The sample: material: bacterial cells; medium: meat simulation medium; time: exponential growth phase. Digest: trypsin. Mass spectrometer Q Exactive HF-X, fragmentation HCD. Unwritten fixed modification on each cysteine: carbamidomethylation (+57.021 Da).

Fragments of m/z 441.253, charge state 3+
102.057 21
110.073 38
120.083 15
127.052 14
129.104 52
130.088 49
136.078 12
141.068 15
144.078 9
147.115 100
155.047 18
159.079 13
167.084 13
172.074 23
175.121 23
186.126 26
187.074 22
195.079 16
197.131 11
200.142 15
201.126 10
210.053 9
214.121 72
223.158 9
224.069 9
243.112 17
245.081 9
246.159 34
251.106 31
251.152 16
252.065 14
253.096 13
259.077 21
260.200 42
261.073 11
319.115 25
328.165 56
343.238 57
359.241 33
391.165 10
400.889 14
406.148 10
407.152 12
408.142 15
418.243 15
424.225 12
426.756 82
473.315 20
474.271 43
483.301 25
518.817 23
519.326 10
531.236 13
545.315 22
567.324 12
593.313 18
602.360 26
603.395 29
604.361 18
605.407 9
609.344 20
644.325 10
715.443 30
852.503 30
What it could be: {"NGNAIHIENVIK": "99%"}
Mods: none
Monoisotopic mass: 1320.7150 Da
Backbone bonds with an ion: 9 of 11
Source protein: Glycine--tRNA ligase beta subunit (glyS, A0AAW9K0B3)
Protein positions: 302-313
Organism: Carnobacterium maltaromaticum
Residues the ladder does not order: N1-G2, N9-V10
What each peak is:
102.057 21 E immonium
110.073 38 H immonium
120.083 15 ?
127.052 14 ?
129.104 52 y(1)-H2O
130.088 49 y(1)-NH3
136.078 12 ?
141.068 15 ?
144.078 9 a(2)
147.115 100 y(1)
155.047 18 b(2)-NH3
159.079 13 ?
167.084 13 ?
172.074 23 b(2)
175.121 23 ?
186.126 26 ?
187.074 22 ?
195.079 16 ?
197.131 11 ?
200.142 15 ?
201.126 10 ?
210.053 9 ?
214.121 72 ?
223.158 9 ?
224.069 9 ?
243.112 17 internal-GNA
245.081 9 ?
246.159 34 ?
251.106 31 ?
251.152 16 ?
252.065 14 ?
253.096 13 ?
259.077 21 ?
260.200 42 y(2)
261.073 11 ?
319.115 25 ?
328.165 56 ?
343.238 57 ?
359.241 33 ?
391.165 10 ?
400.889 14 ?
406.148 10 ?
407.152 12 ?
408.142 15 ?
418.243 15 y(7)-NH3^2
424.225 12 ?
426.756 82 y(7)^2
473.315 20 y(4)
474.271 43 ?
483.301 25 y(8)^2
518.817 23 y(9)^2
519.326 10 ?
531.236 13 ?
545.315 22 ?
567.324 12 y(10)-NH3^2
593.313 18 ?
602.360 26 y(5)
603.395 29 ?
604.361 18 ?
605.407 9 ?
609.344 20 ?
644.325 10 ?
715.443 30 y(6)
852.503 30 y(7)